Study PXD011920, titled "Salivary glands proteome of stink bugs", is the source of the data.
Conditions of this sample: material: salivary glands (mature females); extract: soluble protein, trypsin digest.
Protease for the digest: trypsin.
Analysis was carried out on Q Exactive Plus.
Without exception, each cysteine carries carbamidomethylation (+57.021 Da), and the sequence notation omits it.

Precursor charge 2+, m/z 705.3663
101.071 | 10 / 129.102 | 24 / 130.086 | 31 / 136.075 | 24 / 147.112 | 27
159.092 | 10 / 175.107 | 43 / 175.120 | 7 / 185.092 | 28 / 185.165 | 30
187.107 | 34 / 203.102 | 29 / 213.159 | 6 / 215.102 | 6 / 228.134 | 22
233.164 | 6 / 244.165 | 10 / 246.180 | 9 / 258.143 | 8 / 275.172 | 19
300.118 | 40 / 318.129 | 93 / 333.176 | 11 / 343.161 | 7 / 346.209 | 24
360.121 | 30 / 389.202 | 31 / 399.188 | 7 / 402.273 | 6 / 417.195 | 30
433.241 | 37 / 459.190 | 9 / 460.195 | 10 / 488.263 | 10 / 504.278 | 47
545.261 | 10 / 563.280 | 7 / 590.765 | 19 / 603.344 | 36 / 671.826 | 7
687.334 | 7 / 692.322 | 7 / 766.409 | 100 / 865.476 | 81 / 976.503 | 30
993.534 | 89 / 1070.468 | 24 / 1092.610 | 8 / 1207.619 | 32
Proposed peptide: TTDVQVYVASAQK
Confidence: confident
Monoisotopic mass: 1408.7198 Da; Mass error: -1.2 ppm; Explained intensity: 83%; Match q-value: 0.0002; Observed mass: 1408.718 Da; Order not fixed by the main ion series: none
Peak assignments: y1 +K at 147.112, y2 +Q at 275.172, y3 +A at 346.209, y4 +S at 433.241, y5 +A at 504.278, y6 +V at 603.344, y7 +Y at 766.409, y8 +V at 865.476, y9 +Q at 993.534, y10 +V at 1092.610, y11 +D at 1207.619, b2 +TT at 203.102, b3 +D at 318.129, b4 +V at 417.195, b5 +Q at 545.261, y1-18 at 129.102, y1-17 at 130.086, y2-17 at 258.143, y9-17 at 976.503, y9-18^2 at 488.263, b2-18 at 185.092, b3-18 at 300.118, b4-18 at 399.188, a2 at 175.107, a4 at 389.202, internal DV-28 at 187.107, internal DV at 215.102, internal VQ at 228.134, internal DVQ at 343.161, imm Q at 101.071, imm Y at 136.075